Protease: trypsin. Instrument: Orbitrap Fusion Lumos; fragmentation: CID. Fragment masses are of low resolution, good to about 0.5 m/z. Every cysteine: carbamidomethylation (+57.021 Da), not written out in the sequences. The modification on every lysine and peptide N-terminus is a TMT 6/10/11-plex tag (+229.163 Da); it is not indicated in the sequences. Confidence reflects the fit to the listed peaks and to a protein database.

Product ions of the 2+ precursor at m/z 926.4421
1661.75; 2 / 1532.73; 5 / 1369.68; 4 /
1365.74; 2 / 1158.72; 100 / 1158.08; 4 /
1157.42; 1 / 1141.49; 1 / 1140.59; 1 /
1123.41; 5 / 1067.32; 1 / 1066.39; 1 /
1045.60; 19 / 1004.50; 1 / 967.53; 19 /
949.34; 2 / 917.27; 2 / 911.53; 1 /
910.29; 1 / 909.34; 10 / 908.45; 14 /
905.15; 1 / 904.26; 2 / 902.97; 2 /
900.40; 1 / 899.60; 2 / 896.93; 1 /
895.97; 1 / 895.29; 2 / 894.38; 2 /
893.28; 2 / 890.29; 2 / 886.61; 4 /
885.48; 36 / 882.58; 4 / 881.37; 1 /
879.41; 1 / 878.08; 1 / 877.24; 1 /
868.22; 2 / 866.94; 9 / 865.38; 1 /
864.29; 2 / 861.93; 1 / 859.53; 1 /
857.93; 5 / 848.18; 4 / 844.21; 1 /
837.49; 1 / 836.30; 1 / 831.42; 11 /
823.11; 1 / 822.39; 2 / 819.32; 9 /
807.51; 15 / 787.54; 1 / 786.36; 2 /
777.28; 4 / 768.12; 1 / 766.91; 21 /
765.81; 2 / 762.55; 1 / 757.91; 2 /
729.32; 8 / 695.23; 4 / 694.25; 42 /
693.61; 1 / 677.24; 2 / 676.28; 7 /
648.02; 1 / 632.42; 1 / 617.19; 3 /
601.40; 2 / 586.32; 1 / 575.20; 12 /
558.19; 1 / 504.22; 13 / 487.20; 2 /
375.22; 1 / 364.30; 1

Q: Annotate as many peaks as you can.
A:
694.25 → y6
807.51 → y7
967.53 → y8
1123.41 → y10
487.20 → b2
729.32 → b5
786.36 → b6
885.48 → b7
1045.60 → b8
1158.72 → b9
1369.68 → b11
1532.73 → b12
1661.75 → b13
676.28 → y6-H2O
695.23 → y6 13C
787.54 → b6 13C
886.61 → b7 13C

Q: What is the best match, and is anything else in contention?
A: {"EQGGQGVCLPNYEAT": "99%"}

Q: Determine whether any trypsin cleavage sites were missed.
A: None.

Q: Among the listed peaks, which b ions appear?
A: b2, b5, b6, b7, b8, b9, b11, b12 and b13.

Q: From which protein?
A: IgGFc-binding protein (FCGBP, Q9Y6R7), residues 1658 to 1672.